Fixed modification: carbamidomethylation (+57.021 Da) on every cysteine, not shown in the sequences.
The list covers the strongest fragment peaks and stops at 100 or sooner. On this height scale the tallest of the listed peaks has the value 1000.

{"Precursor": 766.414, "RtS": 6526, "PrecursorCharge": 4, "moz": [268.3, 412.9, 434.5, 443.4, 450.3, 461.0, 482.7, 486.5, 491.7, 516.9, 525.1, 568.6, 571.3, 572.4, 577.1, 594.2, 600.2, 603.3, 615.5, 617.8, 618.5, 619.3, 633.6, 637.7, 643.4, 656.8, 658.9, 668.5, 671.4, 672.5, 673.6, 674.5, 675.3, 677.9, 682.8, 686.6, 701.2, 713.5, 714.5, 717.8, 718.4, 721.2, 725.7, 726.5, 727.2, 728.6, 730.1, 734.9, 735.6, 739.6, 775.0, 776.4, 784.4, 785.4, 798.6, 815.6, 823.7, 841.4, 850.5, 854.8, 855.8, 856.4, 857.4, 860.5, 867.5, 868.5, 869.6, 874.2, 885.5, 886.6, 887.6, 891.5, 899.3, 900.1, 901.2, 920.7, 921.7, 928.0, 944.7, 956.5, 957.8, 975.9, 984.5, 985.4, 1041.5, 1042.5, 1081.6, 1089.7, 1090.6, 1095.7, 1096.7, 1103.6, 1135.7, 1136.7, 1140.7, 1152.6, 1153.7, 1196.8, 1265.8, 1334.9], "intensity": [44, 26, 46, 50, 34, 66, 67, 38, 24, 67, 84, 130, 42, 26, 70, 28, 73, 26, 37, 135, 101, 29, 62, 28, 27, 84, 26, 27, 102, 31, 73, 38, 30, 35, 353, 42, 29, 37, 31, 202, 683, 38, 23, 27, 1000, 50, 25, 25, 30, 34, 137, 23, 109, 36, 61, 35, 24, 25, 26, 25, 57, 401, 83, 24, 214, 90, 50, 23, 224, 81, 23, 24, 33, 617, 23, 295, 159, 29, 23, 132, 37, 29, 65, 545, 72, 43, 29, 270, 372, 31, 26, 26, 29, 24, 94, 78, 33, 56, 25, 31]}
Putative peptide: APDCGGILTPLGLSYLAEVSKPHAEVVLR
Est. probability: 99%
Runners-up: none close
Modifications: only the fixed ones
Calculated monoisotopic mass: 3061.6270 Da
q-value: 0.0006
Annotation:
727.2	y20^3
856.4	y15^2
682.8	y12^2
920.7	y8
1089.7	y20^2
885.5	b9
867.5	b9-18
921.7	y8 isotope
617.8	y11^2
956.5	y17^2
568.6	y10^2
784.4	b8
671.4	b7
868.5	b9-18 isotope
656.8	y18^3
525.1	y9^2
886.6	b9 isotope
1152.6	b12
1196.8	y22^2
686.6	y6
486.5	y4
615.5	y5
785.4	b8 isotope
1153.7	b12 isotope
1095.7	b11
672.5	b7 isotope
1135.7	y10
1096.7	b11 isotope
1265.8	b13
1136.7	y10 isotope

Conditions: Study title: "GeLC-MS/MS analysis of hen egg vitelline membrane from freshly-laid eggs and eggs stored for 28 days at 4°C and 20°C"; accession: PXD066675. The sample material stems from Gallus gallus. Sample conditions: strain: Lohmann Tradition laying hens; material: egg vitelline membrane; time: 28 days storage; treatment: storage at 4 °C. Digestion enzyme: trypsin. The instrument used was LTQ Orbitrap Velos. Low-resolution MS/MS; allow 0.5 m/z on fragment masses.